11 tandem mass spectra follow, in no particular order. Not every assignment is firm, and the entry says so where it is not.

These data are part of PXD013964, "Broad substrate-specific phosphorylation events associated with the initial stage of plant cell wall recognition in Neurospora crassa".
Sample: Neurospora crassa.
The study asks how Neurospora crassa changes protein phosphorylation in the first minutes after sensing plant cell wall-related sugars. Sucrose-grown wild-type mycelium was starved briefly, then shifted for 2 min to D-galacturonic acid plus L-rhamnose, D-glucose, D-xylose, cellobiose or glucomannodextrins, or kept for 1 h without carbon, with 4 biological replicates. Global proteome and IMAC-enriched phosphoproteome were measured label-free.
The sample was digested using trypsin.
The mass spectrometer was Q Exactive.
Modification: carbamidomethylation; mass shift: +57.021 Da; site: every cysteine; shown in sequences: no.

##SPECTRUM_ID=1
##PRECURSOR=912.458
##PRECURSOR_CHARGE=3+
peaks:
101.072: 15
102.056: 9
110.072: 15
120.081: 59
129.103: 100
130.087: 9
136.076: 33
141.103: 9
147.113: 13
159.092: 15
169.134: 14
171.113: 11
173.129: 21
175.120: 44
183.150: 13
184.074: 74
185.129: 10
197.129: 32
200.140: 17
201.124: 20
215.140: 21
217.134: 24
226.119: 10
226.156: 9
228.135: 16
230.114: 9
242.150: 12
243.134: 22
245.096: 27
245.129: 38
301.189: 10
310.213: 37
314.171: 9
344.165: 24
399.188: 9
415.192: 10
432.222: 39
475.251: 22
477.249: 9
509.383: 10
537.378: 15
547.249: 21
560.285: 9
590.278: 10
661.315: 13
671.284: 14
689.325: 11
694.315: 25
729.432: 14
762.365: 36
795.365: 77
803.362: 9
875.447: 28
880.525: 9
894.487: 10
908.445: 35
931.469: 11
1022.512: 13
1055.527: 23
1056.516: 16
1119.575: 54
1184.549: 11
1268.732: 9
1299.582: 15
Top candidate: KVPVLPM[Oxidation]VPAGCGLDEFITFDQER with an M+1 precursor
Probability correct: 0.90
Peak assignments:
y1 175.120
y3 432.222
y4 547.249
y5 694.315
y6 795.365
y7 908.445
y8 1055.527
y9 1184.549
y10 1299.582
b5 537.378
b8 880.525
y3-NH3 415.192
a5 509.383
int. PAG 226.119
int. PVL 310.213
int. PM[Oxidation]V 344.165
Q immonium 101.072
E immonium 102.056
F immonium 120.081

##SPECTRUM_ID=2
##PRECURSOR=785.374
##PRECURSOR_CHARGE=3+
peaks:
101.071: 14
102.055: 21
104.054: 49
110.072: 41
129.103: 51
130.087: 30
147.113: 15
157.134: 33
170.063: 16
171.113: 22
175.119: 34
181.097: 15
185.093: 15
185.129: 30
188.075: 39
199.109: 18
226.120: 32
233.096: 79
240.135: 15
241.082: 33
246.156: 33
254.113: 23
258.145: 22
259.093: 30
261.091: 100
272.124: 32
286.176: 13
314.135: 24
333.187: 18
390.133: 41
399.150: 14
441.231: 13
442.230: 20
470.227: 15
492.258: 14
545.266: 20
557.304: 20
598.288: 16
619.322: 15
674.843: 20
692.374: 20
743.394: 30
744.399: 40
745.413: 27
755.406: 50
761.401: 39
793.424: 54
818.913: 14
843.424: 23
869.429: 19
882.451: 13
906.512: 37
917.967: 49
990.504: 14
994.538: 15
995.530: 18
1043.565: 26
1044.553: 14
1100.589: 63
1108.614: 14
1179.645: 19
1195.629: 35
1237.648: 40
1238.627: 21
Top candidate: MEEEPTDGVQHGHITSLSVMR with an M+1 precursor
Probability correct: 0.99
Peak assignments:
y1 175.119
y4 492.258
y6 692.374
y7 793.424
y8 906.512
y9 1043.565
y10 1100.589
y11 1237.648
y11²⁺ 619.322
y14²⁺ 761.401
y15²⁺ 818.913
y16²⁺ 869.429
y17²⁺ 917.967
b2 261.091
b3 390.133
y12-NH3²⁺ 674.843
a2 233.096
int. PT-CO 171.113
int. PT-H2O 181.097
int. PT 199.109
int. EE-H2O 241.082
int. EE 259.093
int. DGV 272.124
int. PTD 314.135
int. PTDGV 470.227
Q immonium 101.071
E immonium 102.055
M immonium 104.054
H immonium 110.072

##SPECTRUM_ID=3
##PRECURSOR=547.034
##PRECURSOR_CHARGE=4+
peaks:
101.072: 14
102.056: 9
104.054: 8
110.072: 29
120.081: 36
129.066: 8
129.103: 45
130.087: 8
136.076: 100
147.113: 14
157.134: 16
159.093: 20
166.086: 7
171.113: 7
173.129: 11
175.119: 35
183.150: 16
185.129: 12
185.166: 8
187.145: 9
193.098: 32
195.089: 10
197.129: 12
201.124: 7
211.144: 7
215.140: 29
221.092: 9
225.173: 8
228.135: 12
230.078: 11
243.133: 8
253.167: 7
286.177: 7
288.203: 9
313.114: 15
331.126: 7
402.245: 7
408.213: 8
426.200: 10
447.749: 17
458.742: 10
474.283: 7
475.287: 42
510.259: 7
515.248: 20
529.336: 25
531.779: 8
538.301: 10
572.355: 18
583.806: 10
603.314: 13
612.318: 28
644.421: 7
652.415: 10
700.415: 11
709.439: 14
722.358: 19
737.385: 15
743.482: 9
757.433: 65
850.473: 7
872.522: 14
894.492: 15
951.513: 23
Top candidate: NDTLALIGYGSQGHGQGLNLR with an M+1 precursor
Probability correct: 0.99
Peak assignments:
y1 175.119
y2 288.203
y3 402.245
y5 572.355
y6 700.415
y7 757.433
y8 894.492
y8²⁺ 447.749
y9 951.513
y11²⁺ 583.806
y12²⁺ 612.318
y14²⁺ 722.358
b2 230.078
b3 331.126
b5 515.248
y10-NH3²⁺ 531.779
y12-H2O²⁺ 603.314
b3-H2O 313.114
b4-H2O 426.200
int. LA-CO 157.134
int. IG 171.113
int. LA 185.129
int. TL-CO 187.145
int. GY-CO 193.098
int. GH 195.089
int. TL-H2O 197.129
int. TL 215.140
int. GY 221.092
int. LN 228.135
int. TLA 286.177
Q immonium 101.072
H immonium 110.072
Y immonium 136.076

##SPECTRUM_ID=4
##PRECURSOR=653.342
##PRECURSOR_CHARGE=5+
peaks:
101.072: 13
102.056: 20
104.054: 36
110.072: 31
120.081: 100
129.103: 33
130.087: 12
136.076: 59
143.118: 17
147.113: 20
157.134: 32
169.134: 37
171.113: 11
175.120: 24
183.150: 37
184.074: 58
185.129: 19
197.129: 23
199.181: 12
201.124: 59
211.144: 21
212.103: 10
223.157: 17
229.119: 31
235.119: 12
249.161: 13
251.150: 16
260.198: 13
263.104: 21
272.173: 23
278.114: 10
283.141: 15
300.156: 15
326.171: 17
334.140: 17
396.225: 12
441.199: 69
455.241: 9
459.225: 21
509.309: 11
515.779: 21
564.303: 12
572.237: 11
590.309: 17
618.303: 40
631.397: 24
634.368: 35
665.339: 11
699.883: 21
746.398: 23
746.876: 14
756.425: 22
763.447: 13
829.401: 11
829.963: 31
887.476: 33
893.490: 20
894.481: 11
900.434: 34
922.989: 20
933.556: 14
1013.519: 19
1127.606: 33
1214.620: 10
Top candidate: HIFGYPGGAILPVFDAIYN[Deamidated]SPHFDFVLPR with an M+2 precursor
Probability correct: 0.60
Not ruled out: HIFGYPGGAILPVFDAIYNSPHFDFVLPR with an M+3 precursor, probability 0.30
Peak assignments for the first candidate:
y1 175.120
y2 272.173
y5 631.397
y7 893.490
y8²⁺ 515.779
y9 1127.606
y9²⁺ 564.303
y10 1214.620
y11²⁺ 665.339
y12²⁺ 746.876
b2 251.150
b4 455.241
b5 618.303
b8 829.401
b9 900.434
b10 1013.519
a2 223.157
a5 590.309
int. PGG 212.103
int. PGGA 283.141
int. DAI 300.156
int. FDA 334.140
int. PGGAI 396.225
int. PVFD 459.225
int. PGGAIL 509.309
H immonium 110.072
F immonium 120.081
Y immonium 136.076

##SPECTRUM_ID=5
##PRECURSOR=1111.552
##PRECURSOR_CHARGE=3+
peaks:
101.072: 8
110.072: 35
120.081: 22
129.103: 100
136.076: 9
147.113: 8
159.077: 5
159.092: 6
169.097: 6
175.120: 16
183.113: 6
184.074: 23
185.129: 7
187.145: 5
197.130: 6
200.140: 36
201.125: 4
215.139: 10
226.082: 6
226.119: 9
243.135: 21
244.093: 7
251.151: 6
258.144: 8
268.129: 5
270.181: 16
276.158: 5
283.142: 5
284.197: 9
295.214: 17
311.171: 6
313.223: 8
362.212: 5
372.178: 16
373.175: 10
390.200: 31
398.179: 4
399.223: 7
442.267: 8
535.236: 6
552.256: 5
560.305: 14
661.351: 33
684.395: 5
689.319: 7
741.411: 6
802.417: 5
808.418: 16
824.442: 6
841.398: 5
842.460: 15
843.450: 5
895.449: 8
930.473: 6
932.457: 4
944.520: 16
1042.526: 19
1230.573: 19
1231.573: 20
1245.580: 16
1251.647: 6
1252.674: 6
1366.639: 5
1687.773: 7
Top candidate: AKLEELGTPGPWNHITDQIGMFSFTGLNEK with an M+2 precursor
Probability correct: 0.35
Not ruled out: AKLEELGTPGPWNHITDQ[Deamidated]IGMFSFTGLNEK with an M+1 precursor, probability 0.35; AKLEELGTPGPWN[Deamidated]HITDQIGMFSFTGLNEK with an M+1 precursor, probability 0.25
Peak assignments for the first candidate:
y1 147.113
y2 276.158
y3 390.200
y5 560.305
y6 661.351
y7 808.418
y8 895.449
y9 1042.526
y11 1230.573
y15 1687.773
b2 200.140
b3 313.223
b4 442.267
b6 684.395
b7 741.411
b8 842.460
b17²⁺ 930.473
y1-H2O 129.103
y2-H2O 258.144
y3-NH3 373.175
y4-H2O²⁺ 243.135
b2-NH3 183.113
b3-H2O 295.214
b7-H2O²⁺ 362.212
b8-H2O 824.442
int. GT 159.077
int. IT-CO 187.145
int. IT-H2O 197.130
int. IT 215.139
int. DQ 244.093
int. HI 251.151
int. LEE 372.178
int. PGPWN 552.256
int. PGPWNH 689.319
Q immonium 101.072
H immonium 110.072
F immonium 120.081
W immonium 159.092
y11 M+1 1231.573

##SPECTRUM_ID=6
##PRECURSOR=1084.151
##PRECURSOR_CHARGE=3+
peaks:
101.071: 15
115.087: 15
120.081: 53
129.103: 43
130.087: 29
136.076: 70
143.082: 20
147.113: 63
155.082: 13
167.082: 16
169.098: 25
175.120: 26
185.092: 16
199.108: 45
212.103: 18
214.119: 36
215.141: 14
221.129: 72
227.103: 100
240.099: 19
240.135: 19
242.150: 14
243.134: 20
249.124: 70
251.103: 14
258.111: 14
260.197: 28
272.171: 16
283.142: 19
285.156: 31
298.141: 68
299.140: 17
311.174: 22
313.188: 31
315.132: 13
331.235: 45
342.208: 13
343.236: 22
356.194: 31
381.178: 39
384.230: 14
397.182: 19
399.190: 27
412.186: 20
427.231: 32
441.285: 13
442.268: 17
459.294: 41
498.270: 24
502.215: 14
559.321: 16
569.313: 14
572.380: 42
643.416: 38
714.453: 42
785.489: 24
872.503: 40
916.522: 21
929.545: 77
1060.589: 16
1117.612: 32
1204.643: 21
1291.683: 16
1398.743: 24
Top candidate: TFYSSSAFS[Phospho]PSSETPEATSSGMGSAAALQALK with an M+2 precursor
Probability correct: 0.45
Not ruled out: TFYSSS[Phospho]AFSPSSETPEATSSGMGSAAALQALK with an M+2 precursor, probability 0.15; TFYSS[Phospho]SAFSPSSETPEATSSGMGSAAALQALK with an M+2 precursor, probability 0.10; TFYSSSAFSPSSET[Phospho]PEATSSGMGSAAALQALK with an M+2 precursor, probability 0.10; something unlisted, probability 0.20
Peak assignments for the first candidate:
y1 147.113
y2 260.197
y3 331.235
y4 459.294
y5 572.380
y6 643.416
y7 714.453
y8 785.489
y10 929.545
y11 1060.589
y12 1117.612
y13 1204.643
y14 1291.683
b2 249.124
b3 412.186
y1-H2O 129.103
y1-NH3 130.087
y4-H2O 441.285
y4-NH3 442.268
a2 221.129
int. AA-CO 115.087
int. AA 143.082
int. PS-H2O 167.082
int. PS 185.092
int. TP 199.108
int. AAA 214.119
int. PE 227.103
int. LQ 242.150
int. YS 251.103
int. PEA 298.141
int. ALQ 313.188
int. TPEA 399.190
int. PSSET 502.215
Q immonium 101.071
F immonium 120.081
Y immonium 136.076

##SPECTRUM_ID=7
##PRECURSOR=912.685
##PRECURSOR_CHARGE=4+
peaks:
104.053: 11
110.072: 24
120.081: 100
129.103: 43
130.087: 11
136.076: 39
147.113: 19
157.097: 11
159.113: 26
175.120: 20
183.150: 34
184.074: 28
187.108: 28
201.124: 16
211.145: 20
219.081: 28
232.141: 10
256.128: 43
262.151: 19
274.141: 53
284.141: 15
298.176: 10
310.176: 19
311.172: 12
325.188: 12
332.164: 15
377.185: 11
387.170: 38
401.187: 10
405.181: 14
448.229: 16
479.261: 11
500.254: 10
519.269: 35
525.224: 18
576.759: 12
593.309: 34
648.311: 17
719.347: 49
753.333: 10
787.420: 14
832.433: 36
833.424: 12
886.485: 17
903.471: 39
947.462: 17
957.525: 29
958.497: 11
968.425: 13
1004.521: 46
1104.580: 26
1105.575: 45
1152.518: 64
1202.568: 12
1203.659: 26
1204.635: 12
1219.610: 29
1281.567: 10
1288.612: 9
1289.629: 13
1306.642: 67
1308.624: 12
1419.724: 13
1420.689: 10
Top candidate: KVGYNPAGVAFVPISGFNGDNM[Oxidation]LEPSTNCPWYK with an M+2 precursor
Probability correct: 0.50
Not ruled out: KVGYNPAGVAFVPISGFN[Deamidated]GDNM[Oxidation]LEPSTNCPWYK with an M+1 precursor, probability 0.30; KVGYNPAGVAFVPISGFNGDN[Deamidated]M[Oxidation]LEPSTNCPWYK with an M+1 precursor, probability 0.05
Peak assignments for the first candidate:
y1 147.113
y2 310.176
y4 593.309
y5 753.333
y7 968.425
y9 1152.518
y9²⁺ 576.759
y10 1281.567
b8 787.420
b9 886.485
b10 957.525
b10²⁺ 479.261
b11 1104.580
b12 1203.659
y1-H2O 129.103
y1-NH3 130.087
b2-NH3 211.145
int. PIS 298.176
int. PAGV 325.188
M immonium 104.053
F immonium 120.081
Y immonium 136.076
b11 M+1 1105.575

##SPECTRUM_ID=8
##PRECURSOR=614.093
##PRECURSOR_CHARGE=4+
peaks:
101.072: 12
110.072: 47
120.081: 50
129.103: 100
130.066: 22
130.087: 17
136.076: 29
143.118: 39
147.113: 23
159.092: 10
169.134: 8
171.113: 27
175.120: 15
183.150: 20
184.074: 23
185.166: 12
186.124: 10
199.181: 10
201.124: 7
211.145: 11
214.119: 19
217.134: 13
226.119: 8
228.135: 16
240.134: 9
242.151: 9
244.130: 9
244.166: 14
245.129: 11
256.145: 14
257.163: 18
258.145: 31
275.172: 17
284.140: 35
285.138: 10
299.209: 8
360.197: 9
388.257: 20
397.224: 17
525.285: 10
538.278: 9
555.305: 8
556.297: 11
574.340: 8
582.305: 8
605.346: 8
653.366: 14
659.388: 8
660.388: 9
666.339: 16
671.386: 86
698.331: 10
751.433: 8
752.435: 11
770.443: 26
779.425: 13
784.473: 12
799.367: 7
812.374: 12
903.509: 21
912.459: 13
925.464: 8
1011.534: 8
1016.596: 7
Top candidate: VAGVKDTVVNEGTHFLIPWLQK with an M+2 precursor
Probability correct: 0.85
Not ruled out: something unlisted, probability 0.15
Peak assignments:
y1 147.113
y2 275.172
y3 388.257
y4 574.340
y5 671.386
y6 784.473
b2 171.113
b3 228.135
b8 770.443
y1-H2O 129.103
y1-NH3 130.087
y2-H2O 257.163
y2-NH3 258.145
b7-H2O 653.366
b8-H2O 752.435
a2 143.118
int. IP-CO 183.150
int. VN-CO 186.124
int. TV 201.124
int. IP 211.145
int. VN 214.119
int. LQ 242.151
int. KD 244.130
int. PW-CO 256.145
int. PW 284.140
int. IPW 397.224
int. PWLQ 525.285
Q immonium 101.072
H immonium 110.072
F immonium 120.081
W immonium 159.092

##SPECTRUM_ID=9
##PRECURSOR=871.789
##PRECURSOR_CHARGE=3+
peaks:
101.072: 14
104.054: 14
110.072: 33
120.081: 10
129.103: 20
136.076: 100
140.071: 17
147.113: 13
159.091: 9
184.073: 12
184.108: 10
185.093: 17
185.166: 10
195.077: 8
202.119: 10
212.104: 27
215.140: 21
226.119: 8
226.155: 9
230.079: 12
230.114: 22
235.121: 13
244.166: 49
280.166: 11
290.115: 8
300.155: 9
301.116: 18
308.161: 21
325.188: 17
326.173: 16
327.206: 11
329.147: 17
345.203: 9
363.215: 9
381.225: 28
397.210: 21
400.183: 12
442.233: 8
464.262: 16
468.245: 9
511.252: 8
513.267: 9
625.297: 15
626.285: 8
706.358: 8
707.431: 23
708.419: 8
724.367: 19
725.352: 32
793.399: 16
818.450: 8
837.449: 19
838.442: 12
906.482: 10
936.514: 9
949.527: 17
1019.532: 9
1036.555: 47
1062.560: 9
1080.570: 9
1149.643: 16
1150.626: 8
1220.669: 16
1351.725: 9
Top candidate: QTIADNVLVGSYMALSNQGGLVHPK with an M+1 precursor
Probability correct: 0.90
Peak assignments:
y1 147.113
y2 244.166
y3 381.225
y9 949.527
y10 1036.555
y11 1149.643
y12 1220.669
y13 1351.725
b2 230.114
y1-H2O 129.103
y2-H2O 226.155
y3-H2O 363.215
y8-NH3 818.450
y10-NH3 1019.532
b2-H2O 212.104
b3-H2O 325.188
b3-NH3 326.173
b4-NH3 397.210
b5-H2O 511.252
b6-H2O 625.297
b6-NH3 626.285
b7-H2O 724.367
b7-NH3 725.352
b8-H2O 837.449
b8-NH3 838.442
b9-H2O 936.514
b11-H2O 1080.570
a1 101.072
a2 202.119
int. TI 215.140
int. DN 230.079
int. HP 235.121
int. IAD 300.155
int. ADN 301.116
int. NVL 327.206
int. DNV 329.147
int. ADNV 400.183
int. DNVL 442.233
M immonium 104.054
H immonium 110.072
Y immonium 136.076

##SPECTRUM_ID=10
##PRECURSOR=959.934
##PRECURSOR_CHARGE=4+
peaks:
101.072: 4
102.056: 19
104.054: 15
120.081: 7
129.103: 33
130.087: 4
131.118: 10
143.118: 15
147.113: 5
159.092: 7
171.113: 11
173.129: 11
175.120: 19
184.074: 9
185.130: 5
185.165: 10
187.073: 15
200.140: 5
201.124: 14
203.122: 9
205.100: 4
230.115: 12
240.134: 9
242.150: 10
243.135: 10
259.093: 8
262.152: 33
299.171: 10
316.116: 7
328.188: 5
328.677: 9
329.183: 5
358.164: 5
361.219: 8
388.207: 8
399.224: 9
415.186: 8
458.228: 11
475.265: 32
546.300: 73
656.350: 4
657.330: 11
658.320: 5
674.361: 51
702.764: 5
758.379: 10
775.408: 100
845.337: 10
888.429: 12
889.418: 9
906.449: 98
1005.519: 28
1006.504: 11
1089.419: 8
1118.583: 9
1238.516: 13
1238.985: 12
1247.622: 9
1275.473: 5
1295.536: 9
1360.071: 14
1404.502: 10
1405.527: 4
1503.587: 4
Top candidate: AKEEEEEDEGEEVDAEGIEDKDIELVMTQANVSR with an M+1 precursor
Probability correct: 0.98
Peak assignments:
y1 175.120
y2 262.152
y3 361.219
y4 475.265
y5 546.300
y6 674.361
y7 775.408
y7²⁺ 388.207
y8 906.449
y9 1005.519
y10 1118.583
y11 1247.622
b2 200.140
b3 329.183
b4 458.228
b7 845.337
b9 1089.419
b11 1275.473
b12 1404.502
b12²⁺ 702.764
b13 1503.587
b22²⁺ 1238.516
y6-H2O 656.350
y6-NH3 657.330
y6-H2O²⁺ 328.677
y7-NH3 758.379
y8-H2O 888.429
y8-NH3 889.418
int. GI-CO 143.118
int. GI 171.113
int. EG 187.073
int. TQ 230.115
int. IE 243.135
int. EE 259.093
int. EGE 316.116
int. EEV 358.164
int. GEEV 415.186
Q immonium 101.072
E immonium 102.056
M immonium 104.054

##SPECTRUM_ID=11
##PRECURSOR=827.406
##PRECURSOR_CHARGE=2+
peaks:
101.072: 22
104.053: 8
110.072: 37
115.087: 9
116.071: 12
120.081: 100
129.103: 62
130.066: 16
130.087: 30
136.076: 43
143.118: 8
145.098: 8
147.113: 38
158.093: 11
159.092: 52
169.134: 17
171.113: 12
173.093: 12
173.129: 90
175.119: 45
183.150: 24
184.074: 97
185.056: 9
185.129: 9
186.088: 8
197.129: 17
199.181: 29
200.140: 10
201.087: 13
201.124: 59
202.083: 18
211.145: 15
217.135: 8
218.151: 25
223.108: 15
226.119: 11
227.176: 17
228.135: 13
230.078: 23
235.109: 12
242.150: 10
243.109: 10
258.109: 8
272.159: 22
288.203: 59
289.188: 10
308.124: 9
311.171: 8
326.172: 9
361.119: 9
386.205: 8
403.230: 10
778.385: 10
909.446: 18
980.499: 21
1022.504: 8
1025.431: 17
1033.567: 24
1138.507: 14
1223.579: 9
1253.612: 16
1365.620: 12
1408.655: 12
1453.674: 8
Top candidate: SIAECLAEELINAAK plus a sodium ion in place of a proton (+21.982 Da), site not determined
Probability correct: 0.90
Peak assignments:
y1 147.113
y2 218.151
y3 289.188
y4 403.230
y9 980.499
y11 1253.612
y13 1453.674
b2 201.124
b3 272.159
b9 1025.431
b10 1138.507
b12 1365.620
y1-H2O 129.103
y1-NH3 130.087
y2-H2O 200.140
y4-NH3 386.205
a2 173.129
int. AEC 361.119